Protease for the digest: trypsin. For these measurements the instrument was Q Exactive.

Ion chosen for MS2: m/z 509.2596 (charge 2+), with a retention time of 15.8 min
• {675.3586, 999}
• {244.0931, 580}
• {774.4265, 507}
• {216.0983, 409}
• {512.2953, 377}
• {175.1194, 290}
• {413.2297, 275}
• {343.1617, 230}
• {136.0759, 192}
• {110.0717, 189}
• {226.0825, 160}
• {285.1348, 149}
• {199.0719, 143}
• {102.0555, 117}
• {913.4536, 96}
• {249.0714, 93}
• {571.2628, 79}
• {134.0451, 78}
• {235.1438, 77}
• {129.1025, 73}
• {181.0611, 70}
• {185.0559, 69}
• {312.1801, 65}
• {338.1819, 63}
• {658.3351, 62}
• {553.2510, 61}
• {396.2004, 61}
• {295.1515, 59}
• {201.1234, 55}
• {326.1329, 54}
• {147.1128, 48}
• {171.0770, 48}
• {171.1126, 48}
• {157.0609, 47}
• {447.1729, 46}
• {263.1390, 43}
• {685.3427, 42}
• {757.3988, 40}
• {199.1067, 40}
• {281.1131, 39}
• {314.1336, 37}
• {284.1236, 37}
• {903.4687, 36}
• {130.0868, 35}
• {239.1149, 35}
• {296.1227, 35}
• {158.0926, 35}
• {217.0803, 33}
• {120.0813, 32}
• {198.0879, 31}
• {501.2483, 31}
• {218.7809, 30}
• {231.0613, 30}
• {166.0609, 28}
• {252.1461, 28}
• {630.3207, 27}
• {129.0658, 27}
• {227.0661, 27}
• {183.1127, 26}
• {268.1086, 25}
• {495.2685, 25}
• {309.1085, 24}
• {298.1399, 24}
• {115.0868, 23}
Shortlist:
1. NEVYVTHR (0.99)
Molecular formula: C44H68N14O14
Theoretical neutral mass: 1016.5039 Da
Precursor error: +0.7 ppm
Cleavages seen: 7 of 7
Neutral mass: 1016.505 Da
Labelled peaks: 102.0555 is imm. E, 110.0717 is imm. H, 136.0759 is imm. Y, 158.0926 is y1-NH3, 175.1194 is y1, 183.1127 is internal-VT-H2O, 201.1234 is internal-VT, 216.0983 is a2, 226.0825 is b2-H2O, 227.0661 is b2-NH3, 235.1438 is internal-VY-CO, 239.1149 is internal-TH, 244.0931 is b2, 263.1390 is internal-VY, 295.1515 is y2-NH3, 312.1801 is y2, 326.1329 is b3-NH3, 338.1819 is y5 2+, 343.1617 is b3, 396.2004 is y3-NH3, 413.2297 is y3, 495.2685 is y4-NH3, 501.2483 is internal-YVTH, 512.2953 is y4, 658.3351 is y5-NH3, 675.3586 is y5, 757.3988 is y6-NH3, 774.4265 is y6, 903.4687 is y7